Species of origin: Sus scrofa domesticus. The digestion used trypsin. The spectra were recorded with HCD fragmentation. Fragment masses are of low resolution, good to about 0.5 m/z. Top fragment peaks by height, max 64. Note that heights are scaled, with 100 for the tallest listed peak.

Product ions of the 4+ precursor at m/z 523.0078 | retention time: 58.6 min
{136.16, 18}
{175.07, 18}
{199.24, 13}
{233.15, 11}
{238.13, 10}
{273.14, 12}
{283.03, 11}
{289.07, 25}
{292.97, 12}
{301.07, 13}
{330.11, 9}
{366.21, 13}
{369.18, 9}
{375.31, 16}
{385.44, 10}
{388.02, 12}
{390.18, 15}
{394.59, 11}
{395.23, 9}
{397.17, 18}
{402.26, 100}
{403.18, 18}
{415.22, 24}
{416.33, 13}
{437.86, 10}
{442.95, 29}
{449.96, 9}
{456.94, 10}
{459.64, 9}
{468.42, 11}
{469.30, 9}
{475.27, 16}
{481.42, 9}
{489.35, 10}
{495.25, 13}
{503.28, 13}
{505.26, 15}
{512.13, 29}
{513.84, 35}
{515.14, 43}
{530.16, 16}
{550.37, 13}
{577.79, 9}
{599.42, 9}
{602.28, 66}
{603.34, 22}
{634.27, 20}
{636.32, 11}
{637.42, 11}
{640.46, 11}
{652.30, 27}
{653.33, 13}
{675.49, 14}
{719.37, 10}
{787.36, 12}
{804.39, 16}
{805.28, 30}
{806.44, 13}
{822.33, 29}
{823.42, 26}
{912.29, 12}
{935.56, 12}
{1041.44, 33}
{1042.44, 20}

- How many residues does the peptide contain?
  It contains 19 residues.

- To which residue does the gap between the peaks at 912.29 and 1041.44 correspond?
  The difference is 129.15, which corresponds to glutamate (E), residue mass 129.04.

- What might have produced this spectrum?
  1) DSGHPASPYEIIFLRDSQG: 99%

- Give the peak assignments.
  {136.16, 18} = imm(Y)
{175.07, 18} = a_2
{199.24, 13} = b_4++
{233.15, 11} = ?
{238.13, 10} = ?
{273.14, 12} = y_3-H2O
{283.03, 11} = ?
{289.07, 25} = ?
{292.97, 12} = ?
{301.07, 13} = ?
{330.11, 9} = ?
{366.21, 13} = ?
{369.18, 9} = ?
{375.31, 16} = b_8++
{385.44, 10} = ?
{388.02, 12} = ?
{390.18, 15} = ?
{394.59, 11} = ?
{395.23, 9} = ?
{397.17, 18} = b_4
{402.26, 100} = ?
{403.18, 18} = ?
{415.22, 24} = ?
{416.33, 13} = ?
{437.86, 10} = ?
{442.95, 29} = ?
{449.96, 9} = ?
{456.94, 10} = b_9++
{459.64, 9} = ?
{468.42, 11} = y_8++
{469.30, 9} = ?
{475.27, 16} = ?
{481.42, 9} = ?
{489.35, 10} = ?
{495.25, 13} = ?
{503.28, 13} = ?
{505.26, 15} = ?
{512.13, 29} = ?
{513.84, 35} = ?
{515.14, 43} = ?
{530.16, 16} = ?
{550.37, 13} = ?
{577.79, 9} = b_11++
{599.42, 9} = ?
{602.28, 66} = ?
{603.34, 22} = ?
{634.27, 20} = b_12++ or b_7-H2O
{636.32, 11} = ?
{637.42, 11} = ?
{640.46, 11} = ?
{652.30, 27} = b_7
{653.33, 13} = b_7 13C
{675.49, 14} = y_6
{719.37, 10} = y_12++
{787.36, 12} = ?
{804.39, 16} = y_7-H2O
{805.28, 30} = ?
{806.44, 13} = ?
{822.33, 29} = y_7
{823.42, 26} = ?
{912.29, 12} = b_9
{935.56, 12} = y_8
{1041.44, 33} = b_10
{1042.44, 20} = b_10 13C

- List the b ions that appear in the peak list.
  b4, b7, b8, b9, b10 and b11.

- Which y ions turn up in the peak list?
  y6, y7, y8 and y12.

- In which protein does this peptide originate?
  Major seminal plasma glycoprotein PSP-I (P35495), residues 115 to 133 (shared; other genes: 2).